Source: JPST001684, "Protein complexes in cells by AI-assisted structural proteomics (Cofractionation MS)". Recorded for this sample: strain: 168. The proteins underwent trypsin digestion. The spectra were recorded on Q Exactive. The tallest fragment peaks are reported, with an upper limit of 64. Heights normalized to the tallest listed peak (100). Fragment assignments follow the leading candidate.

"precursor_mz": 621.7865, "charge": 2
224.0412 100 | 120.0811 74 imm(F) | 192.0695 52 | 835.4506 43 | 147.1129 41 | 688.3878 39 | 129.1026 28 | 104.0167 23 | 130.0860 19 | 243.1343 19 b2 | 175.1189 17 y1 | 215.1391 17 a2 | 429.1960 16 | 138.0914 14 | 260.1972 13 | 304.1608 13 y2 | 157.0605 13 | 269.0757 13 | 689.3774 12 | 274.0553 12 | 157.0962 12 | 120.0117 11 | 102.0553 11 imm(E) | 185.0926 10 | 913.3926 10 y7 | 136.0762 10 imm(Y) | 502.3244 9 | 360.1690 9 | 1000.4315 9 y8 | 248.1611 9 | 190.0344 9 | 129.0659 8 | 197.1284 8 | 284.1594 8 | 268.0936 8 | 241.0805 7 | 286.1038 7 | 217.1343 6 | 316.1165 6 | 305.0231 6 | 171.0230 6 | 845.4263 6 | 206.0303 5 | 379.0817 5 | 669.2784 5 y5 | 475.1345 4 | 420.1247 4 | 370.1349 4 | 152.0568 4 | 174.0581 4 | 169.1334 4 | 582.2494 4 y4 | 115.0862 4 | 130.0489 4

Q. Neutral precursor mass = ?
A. Taking the proton mass 1.00728 off the m/z and then multiplying by 2 gives 1241.558 Da.

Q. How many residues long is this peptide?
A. It has 10 residues.

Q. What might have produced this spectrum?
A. IESPFSYDER (prob. 99%)

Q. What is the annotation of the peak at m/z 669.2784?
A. At m/z 669.2784: y5, corresponding to the last 5 residues (SYDER), charge 1+.

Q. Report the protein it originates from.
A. 3'-5' exonuclease DinG (dinG, P54394), residues 709 to 718.